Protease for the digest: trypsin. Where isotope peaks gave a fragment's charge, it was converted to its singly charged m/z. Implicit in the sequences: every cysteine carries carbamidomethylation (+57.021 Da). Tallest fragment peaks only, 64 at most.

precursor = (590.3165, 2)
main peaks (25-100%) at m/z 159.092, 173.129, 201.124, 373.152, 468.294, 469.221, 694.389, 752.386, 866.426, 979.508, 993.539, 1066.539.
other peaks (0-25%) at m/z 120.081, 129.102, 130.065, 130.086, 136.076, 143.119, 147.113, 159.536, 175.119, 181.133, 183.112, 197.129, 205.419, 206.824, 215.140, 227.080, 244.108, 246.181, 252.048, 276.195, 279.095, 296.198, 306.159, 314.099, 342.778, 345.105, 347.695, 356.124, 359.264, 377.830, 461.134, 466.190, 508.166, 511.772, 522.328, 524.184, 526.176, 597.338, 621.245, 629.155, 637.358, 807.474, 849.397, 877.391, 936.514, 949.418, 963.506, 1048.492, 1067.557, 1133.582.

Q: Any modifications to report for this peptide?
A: No, none.

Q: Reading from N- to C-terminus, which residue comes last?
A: Lysine, symbol K.

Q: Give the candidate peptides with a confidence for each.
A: LSLNDDYLVK 99%

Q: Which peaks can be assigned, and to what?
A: 866.426 y7, 979.508 y8, 1066.539 y9, 173.129 a2, 201.124 b2, 752.386 y6, 147.113 y1, 508.166 internal NDDY, 637.358 y5, 849.397 y7-NH3, 522.328 y4, 359.264 y3, 246.181 y2, 183.112 b2-H2O, 296.198 b3-H2O, 129.102 y1-H2O, 130.086 y1-NH3, 136.076 imm(Y), 345.105 internal NDD, 279.095 internal DY

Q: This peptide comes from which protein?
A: Uncharacterized protein LOC113496472 (LOC113496472, A0A7E5VT48, Trichoplusia ni), residues 91 to 100.